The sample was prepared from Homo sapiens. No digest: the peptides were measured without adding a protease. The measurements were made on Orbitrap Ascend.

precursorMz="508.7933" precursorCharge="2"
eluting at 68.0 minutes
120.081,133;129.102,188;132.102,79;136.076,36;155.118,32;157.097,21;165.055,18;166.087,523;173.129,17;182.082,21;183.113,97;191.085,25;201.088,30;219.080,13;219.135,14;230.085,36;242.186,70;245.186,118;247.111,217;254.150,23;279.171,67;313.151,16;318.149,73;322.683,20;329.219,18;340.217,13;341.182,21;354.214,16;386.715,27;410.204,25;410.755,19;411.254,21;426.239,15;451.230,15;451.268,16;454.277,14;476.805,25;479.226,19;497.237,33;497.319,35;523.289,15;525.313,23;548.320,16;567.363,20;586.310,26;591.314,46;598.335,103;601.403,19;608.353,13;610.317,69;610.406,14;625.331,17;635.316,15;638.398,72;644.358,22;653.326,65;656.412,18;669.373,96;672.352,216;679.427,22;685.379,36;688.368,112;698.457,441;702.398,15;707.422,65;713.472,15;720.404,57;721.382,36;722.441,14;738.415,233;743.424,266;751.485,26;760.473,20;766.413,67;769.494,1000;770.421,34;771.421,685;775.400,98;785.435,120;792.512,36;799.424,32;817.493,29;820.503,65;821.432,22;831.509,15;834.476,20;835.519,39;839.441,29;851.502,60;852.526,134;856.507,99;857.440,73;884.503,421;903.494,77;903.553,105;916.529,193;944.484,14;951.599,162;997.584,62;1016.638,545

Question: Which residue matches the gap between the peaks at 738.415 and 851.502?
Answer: The gap is 113.087, which matches leucine or isoleucine (L/I), residue mass 113.084.

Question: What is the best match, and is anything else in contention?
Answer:
- IKSPPSQLF (99%)

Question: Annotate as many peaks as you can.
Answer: 120.081 (imm. F); 166.087 (y1); 242.186 (b2); 279.171 (y2); 329.219 (b3); 591.314 (y5); 688.368 (y6); 720.404 (b7-H2O); 721.382 (b7-NH3); 738.415 (b7); 775.400 (y7); 834.476 (b8-NH3); 851.502 (b8); 903.494 (y8)
Probable second peptide in the scan: VM[+15.9949]APRTVLL, charge 2, m/z 508.30; its peaks: 132.102 (y1); 245.186 (y2); 247.111 (b2); 318.149 (b3); 601.403 (y5); 672.352 (b6); 698.457 (y6); 769.494 (y7); 771.421 (b7); 884.503 (b8); 916.529 (y8)